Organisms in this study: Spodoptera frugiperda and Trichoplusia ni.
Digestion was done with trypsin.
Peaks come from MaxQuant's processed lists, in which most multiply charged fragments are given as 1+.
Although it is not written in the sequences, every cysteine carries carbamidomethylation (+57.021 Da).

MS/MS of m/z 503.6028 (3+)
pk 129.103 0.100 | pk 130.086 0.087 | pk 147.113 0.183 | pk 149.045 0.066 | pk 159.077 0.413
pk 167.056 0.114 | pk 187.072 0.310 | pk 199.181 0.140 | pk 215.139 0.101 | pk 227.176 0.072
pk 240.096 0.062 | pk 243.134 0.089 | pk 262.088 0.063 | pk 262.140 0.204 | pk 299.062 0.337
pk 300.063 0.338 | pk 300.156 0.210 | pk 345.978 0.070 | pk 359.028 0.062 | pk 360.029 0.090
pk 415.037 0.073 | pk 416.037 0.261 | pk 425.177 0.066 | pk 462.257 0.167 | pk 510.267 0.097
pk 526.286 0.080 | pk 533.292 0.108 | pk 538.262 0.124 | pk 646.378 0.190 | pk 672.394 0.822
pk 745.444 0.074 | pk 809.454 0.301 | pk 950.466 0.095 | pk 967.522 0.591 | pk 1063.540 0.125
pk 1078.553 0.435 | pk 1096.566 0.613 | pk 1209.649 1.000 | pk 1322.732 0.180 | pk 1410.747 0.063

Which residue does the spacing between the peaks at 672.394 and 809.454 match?
Taking the difference yields 137.060, in agreement with histidine (H), residue mass 137.059.

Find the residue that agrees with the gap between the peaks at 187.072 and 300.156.
For a gap of 113.084, the match is leucine or isoleucine (L/I), with residue mass 113.084.

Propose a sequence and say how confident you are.
- DAILEGTHPITVDK - 99%

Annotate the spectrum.
129.103 y1-18
130.086 y1-17
147.113 y1
159.077 a2
187.072 b2
199.181 IL-28 internal
215.139 IT internal
227.176 IL internal
243.134 LE internal
262.140 y2
300.156 b3
425.177 EGTH internal
462.257 y4
526.286 PITVD internal
672.394 y6
809.454 y7
967.522 y9
1078.553 y10-18
1096.566 y10
1209.649 y11
1322.732 y12

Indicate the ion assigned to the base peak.
m/z 1209.649 is y11: the last 11 residues (LEGTHPITVDK), charge 1+.

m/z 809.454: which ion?
The peak at m/z 809.454 is the ion y7, which here means the last 7 residues (HPITVDK), charge 1+.

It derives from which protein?
Talin-1 isoform X1 (LOC113499982, A0A7E5W6Y1, Trichoplusia ni), residues 230 to 243.